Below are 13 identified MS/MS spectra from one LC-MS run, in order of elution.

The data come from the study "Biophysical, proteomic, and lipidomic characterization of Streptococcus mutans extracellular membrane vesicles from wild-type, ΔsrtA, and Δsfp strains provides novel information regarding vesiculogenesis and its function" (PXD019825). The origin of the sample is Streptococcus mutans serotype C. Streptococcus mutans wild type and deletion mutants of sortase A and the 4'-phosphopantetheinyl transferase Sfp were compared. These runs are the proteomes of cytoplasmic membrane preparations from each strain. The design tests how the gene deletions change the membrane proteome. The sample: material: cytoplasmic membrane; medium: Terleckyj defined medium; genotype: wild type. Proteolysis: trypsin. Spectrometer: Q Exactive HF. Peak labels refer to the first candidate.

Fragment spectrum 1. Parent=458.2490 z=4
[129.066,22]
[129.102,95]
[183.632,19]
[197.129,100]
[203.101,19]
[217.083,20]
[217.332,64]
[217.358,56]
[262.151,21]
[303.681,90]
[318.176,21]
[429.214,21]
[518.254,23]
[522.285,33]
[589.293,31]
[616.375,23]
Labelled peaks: 129.102 = y1-H2O; 203.101 = b2; 318.176 = y3; 518.254 = y5; 589.293 = y6
Putative peptide: TTSIKHFDIVVAAEGNK (0.90)

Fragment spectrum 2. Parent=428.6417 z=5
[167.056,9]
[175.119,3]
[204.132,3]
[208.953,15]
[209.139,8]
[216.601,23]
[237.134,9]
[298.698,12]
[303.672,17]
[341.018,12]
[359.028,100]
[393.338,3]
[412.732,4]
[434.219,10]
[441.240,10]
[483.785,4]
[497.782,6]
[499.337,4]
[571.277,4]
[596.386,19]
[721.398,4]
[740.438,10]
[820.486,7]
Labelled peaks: 209.139 = a2; 237.134 = b2; 298.698 = y5 2+; 412.732 = b7 2+; 441.240 = b8 2+; 497.782 = b9 2+; 499.337 = y4; 596.386 = y5; 740.438 = y7
Putative peptide: HVILSHHGLLEYGSPVRPK (0.90)

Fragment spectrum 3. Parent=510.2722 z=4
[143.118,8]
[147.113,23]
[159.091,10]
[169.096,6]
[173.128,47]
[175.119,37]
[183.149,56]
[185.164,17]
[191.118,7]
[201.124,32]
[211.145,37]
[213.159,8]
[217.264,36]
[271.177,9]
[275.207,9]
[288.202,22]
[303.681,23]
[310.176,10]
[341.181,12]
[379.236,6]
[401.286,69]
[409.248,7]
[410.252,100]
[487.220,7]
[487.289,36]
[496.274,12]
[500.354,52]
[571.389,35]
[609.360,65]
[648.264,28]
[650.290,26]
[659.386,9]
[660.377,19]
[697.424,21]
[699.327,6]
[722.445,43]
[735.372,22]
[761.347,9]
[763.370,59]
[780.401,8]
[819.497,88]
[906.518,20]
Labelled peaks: 175.119 = y1; 271.177 = y2-NH3; 288.202 = y2; 401.286 = y3; 487.220 = b5; 500.354 = y4; 571.389 = y5; 650.290 = b6; 735.372 = a7; 761.347 = b14-NH3 2+; 763.370 = b7
Putative peptide: RADGSYIKFDENAAVIIR (0.90)

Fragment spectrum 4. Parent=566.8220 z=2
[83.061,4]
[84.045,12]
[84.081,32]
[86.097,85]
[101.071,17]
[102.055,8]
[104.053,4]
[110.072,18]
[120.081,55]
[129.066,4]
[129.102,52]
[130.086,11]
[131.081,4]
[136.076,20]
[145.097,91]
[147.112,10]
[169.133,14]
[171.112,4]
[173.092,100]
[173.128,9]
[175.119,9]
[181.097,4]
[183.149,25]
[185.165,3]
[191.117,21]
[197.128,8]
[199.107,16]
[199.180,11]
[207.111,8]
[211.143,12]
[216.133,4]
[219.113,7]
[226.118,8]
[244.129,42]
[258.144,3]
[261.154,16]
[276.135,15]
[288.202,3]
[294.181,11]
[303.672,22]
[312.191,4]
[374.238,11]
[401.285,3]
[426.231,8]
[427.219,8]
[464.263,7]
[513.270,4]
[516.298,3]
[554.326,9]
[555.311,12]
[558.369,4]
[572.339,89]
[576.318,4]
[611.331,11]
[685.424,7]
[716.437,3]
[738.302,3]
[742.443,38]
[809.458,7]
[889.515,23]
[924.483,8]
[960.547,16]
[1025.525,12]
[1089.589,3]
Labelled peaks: 84.081 = K-NH3 immonium; 86.097 = L/I immonium; 120.081 = F immonium; 129.102 = y1-H2O; 130.086 = y1-NH3; 145.097 = a2; 147.112 = y1; 171.112 = int GL; 173.092 = b2; 181.097 = int PT-H2O; 183.149 = int LP-CO; 191.117 = int AF-CO; 199.107 = int PT; 211.143 = int LP; 216.133 = a3; 219.113 = int AF; 226.118 = b3-H2O; 244.129 = b3; 261.154 = y2; 276.135 = int AFG; 294.181 = int LPT-H2O; 312.191 = int LPT; 374.238 = y3; 426.231 = int PTLN; 516.298 = y10 2+; 554.326 = y5-H2O; 555.311 = y5-NH3; 572.339 = y5; 685.424 = y6; 742.443 = y7; 889.515 = y8; 960.547 = y9
Putative peptide: TAAFGLPTLNK (0.99)

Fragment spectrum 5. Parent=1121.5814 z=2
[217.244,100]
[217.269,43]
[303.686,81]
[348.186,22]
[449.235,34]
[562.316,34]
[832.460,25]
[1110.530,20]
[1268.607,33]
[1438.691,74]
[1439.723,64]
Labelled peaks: 348.186 = y3; 449.235 = y4; 562.316 = y5; 832.460 = y8; 1110.530 = y10; 1268.607 = y12; 1438.691 = y14
Putative peptide: AKYVNDLGLSAYDAAQLTNSK (0.90)

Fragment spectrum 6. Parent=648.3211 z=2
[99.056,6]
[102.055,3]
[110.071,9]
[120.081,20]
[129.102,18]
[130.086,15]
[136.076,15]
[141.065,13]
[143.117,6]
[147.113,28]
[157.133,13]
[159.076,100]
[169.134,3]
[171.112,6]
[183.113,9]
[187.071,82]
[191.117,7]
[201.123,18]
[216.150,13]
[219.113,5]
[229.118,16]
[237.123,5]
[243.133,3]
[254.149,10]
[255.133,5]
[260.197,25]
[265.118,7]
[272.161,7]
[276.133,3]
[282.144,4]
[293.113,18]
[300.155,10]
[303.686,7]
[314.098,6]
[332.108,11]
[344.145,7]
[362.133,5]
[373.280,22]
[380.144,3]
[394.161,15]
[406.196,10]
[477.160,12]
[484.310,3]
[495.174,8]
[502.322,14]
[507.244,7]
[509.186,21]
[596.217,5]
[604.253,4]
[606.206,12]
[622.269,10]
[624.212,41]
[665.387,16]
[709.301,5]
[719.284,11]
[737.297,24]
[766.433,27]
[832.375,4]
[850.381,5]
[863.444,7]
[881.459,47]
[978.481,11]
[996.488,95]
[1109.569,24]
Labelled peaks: 102.055 = E immonium; 129.102 = y1-H2O; 130.086 = y1-NH3; 136.076 = Y immonium; 147.113 = y1; 159.076 = a2; 187.071 = b2; 201.123 = int LD-CO; 229.118 = int LD; 237.123 = int TY-CO; 243.133 = int EI; 260.197 = y2; 265.118 = int TY; 272.161 = a3; 282.144 = b3-H2O; 293.113 = int YE; 300.155 = b3; 314.098 = int DDT-H2O; 332.108 = int DDT; 344.145 = int LDD; 362.133 = int DTY-H2O; 373.280 = y3; 380.144 = int DTY; 394.161 = int TYE; 406.196 = int YEI; 484.310 = y4-H2O; 495.174 = int DDTY; 502.322 = y4; 507.244 = int TYEI; 509.186 = int DTYE; 665.387 = y5; 766.433 = y6; 863.444 = y7-H2O; 881.459 = y7; 978.481 = y8-H2O; 996.488 = y8; 1109.569 = y9
Putative peptide: DALDDTYEIIK (0.99)

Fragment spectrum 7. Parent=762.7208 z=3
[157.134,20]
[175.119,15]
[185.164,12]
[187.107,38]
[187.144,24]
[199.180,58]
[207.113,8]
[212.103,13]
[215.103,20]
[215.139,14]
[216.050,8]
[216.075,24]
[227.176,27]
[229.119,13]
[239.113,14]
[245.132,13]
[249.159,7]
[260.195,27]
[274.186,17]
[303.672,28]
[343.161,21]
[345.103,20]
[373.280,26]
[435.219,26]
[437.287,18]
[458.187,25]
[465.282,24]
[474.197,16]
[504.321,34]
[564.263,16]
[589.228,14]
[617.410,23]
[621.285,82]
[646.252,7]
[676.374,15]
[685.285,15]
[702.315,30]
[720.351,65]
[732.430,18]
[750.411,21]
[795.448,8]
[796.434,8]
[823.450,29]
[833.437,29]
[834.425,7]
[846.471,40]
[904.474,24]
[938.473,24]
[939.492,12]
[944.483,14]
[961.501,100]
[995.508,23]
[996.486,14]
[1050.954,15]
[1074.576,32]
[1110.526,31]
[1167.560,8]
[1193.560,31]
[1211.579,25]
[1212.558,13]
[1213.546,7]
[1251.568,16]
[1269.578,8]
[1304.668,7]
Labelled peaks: 187.107 = a2; 215.103 = b2; 435.219 = y5; 564.263 = y6; 621.285 = y7; 720.351 = y8; 833.437 = y9; 904.474 = y10; 1304.668 = y14
Putative peptide: DVSFYLEKGETLAIVGESGSGK (0.90)

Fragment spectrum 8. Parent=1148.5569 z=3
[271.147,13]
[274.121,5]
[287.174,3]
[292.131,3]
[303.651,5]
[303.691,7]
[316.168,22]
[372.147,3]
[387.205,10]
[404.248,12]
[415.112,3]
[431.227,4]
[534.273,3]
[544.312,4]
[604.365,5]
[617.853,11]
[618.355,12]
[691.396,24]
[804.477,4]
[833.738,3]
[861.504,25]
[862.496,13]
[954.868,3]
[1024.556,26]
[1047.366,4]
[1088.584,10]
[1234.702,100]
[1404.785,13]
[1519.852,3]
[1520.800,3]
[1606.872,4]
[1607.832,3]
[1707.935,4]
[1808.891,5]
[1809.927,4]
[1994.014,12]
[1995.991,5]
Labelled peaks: 274.121 = int AMA; 316.168 = b3; 372.147 = int NEQ; 387.205 = b4; 404.248 = y3; 431.227 = int PIYG; 534.273 = b5; 544.312 = int PIYGI; 604.365 = y5; 617.853 = y11 2+; 618.355 = y11 2+ M+1; 691.396 = y6; 804.477 = y7; 861.504 = y8; 1024.556 = y9; 1234.702 = y11; 1404.785 = y13; 1519.852 = y14; 1606.872 = y15; 1707.935 = y16; 1994.014 = y19
Putative peptide: IAMAFDTDDNEQVGQTTSDGIPIYGISSIKEK (0.90)

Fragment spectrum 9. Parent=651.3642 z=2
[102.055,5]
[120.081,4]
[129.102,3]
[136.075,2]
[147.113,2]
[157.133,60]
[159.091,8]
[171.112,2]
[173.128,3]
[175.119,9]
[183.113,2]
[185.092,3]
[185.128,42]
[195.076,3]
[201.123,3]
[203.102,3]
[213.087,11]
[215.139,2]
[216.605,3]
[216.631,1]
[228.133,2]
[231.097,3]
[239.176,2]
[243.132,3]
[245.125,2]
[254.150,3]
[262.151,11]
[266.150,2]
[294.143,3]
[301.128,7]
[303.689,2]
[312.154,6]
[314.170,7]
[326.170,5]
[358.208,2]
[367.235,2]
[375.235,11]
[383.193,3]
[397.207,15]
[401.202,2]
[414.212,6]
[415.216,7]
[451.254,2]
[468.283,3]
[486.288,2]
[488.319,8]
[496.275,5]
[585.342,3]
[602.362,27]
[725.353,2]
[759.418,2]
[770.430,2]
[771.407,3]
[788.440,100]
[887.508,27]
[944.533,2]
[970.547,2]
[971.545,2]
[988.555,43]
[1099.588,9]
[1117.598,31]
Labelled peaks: 102.055 = E immonium; 157.133 = a2; 159.091 = W immonium; 173.128 = int TV-CO; 175.119 = y1; 183.113 = int TV-H2O; 185.128 = b2; 201.123 = int TV; 203.102 = int ET-CO; 213.087 = int ET-H2O; 215.139 = int LE-CO; 228.133 = int NI; 231.097 = int ET; 243.132 = int LE; 245.125 = y2-NH3; 262.151 = y2; 301.128 = int WN; 314.170 = b3; 358.208 = y3-NH3; 375.235 = y3; 397.207 = b4-H2O; 414.212 = int WNI; 415.216 = b4; 488.319 = y4; 496.275 = b5-H2O; 602.362 = y5; 770.430 = y6-H2O; 771.407 = y6-NH3; 788.440 = y6; 887.508 = y7; 970.547 = y8-H2O; 971.545 = y8-H2O M+1; 988.555 = y8; 1099.588 = y9-H2O; 1117.598 = y9
Putative peptide: ALETVWNIISR (0.99)

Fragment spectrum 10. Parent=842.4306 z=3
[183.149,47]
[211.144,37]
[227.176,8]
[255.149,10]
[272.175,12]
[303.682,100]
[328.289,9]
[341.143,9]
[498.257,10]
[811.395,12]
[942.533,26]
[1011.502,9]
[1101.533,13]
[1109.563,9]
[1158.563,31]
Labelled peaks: 183.149 = a2; 211.144 = b2; 498.257 = y4; 811.395 = y8; 1011.502 = y10; 1101.533 = y20 2+; 1158.563 = y11
Putative peptide: IPIFGIC[Carbamidomethyl]MGHQLFSLANGASTYK (0.90)

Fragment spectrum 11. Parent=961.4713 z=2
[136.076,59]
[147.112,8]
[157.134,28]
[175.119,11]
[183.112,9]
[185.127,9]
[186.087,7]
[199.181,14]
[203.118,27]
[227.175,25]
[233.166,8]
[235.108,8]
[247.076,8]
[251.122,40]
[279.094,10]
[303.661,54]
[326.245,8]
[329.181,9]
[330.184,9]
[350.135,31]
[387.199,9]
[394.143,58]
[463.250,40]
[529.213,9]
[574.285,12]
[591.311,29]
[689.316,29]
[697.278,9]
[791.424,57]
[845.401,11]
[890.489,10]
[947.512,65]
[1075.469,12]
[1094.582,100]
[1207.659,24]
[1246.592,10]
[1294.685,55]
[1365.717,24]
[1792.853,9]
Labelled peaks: 136.076 = Y immonium; 147.112 = y1; 186.087 = int QG; 235.108 = int YA; 247.076 = int MD; 251.122 = a2; 329.181 = int SIQ; 350.135 = int DYA; 394.143 = b3; 463.250 = y5; 574.285 = y6-NH3; 591.311 = y6; 791.424 = y8; 890.489 = y9; 947.512 = y10; 1094.582 = y11; 1207.659 = y12; 1294.685 = y13; 1365.717 = y14
Putative peptide: FMDYASIFGVSIQGTASK (0.99)

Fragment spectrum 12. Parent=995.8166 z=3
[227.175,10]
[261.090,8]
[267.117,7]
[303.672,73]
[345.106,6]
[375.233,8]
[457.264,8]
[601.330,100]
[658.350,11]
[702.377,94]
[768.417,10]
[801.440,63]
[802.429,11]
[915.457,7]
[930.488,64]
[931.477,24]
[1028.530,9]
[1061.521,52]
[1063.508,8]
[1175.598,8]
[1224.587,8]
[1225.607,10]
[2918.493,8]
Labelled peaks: 227.175 = b2; 261.090 = int ME; 375.233 = y3; 457.264 = int LTLE; 601.330 = y5; 702.377 = y6; 768.417 = b7-H2O; 801.440 = y7; 930.488 = y8; 1028.530 = b9; 1061.521 = y9; 1175.598 = b10; 1224.587 = y10
Putative peptide: ILTLEESLEFLNDDEYMEVTPESIR (0.90)

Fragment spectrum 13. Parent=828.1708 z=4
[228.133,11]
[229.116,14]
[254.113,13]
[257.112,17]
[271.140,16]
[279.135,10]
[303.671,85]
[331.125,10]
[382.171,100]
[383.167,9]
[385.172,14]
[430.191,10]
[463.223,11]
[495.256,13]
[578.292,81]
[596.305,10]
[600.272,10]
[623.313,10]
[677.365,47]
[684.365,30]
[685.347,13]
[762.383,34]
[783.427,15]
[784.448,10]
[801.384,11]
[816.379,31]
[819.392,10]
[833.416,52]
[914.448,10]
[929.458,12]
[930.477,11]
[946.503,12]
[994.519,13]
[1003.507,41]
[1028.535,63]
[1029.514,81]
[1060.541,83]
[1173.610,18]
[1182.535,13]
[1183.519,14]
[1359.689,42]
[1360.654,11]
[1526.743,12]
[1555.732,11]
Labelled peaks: 229.116 = y6 3+; 684.365 = b6; 685.347 = y6; 783.427 = b7; 816.379 = y7; 929.458 = y8; 1028.535 = y9; 1029.514 = b9
Putative peptide: RAEDIVVMDLQGLTTLTDYFVIMHATNSR (0.90)